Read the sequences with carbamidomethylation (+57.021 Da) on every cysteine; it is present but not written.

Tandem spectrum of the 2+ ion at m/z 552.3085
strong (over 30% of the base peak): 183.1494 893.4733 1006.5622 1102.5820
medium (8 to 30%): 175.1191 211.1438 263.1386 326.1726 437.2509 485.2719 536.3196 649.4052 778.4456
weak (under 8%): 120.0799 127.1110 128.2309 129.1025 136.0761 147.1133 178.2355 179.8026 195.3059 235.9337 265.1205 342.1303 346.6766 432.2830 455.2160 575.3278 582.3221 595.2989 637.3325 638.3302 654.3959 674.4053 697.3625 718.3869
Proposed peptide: PLDELVYVR
How sure: 99%
Chemical formula: C51H82N12O15 | Theoretical neutral mass: 1102.6023 Da | Matched intensity: 73% | Residues the ladder does not order: Y7-V8
Ions assigned: 136.0761 is imm Y; 175.1191 is y1; 183.1494 is a2; 211.1438 is b2; 263.1386 is internal-VY; 326.1726 is b3; 437.2509 is y3; 455.2160 is b4; 536.3196 is y4; 649.4052 is y5; 778.4456 is y6; 893.4733 is y7; 1006.5622 is y8

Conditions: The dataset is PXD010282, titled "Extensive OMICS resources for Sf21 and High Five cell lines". The study covers Spodoptera frugiperda and Trichoplusia ni. Conditions of this sample: strain: High Five; material: cells; extract: tryptic peptides, high pH reversed-phase prefractionated; method: MaxQuant Andromeda peak list, HCD FTMS. Enzyme: trypsin. The peak lists were processed by MaxQuant, which moves fragments of known charge to their 1+ m/z.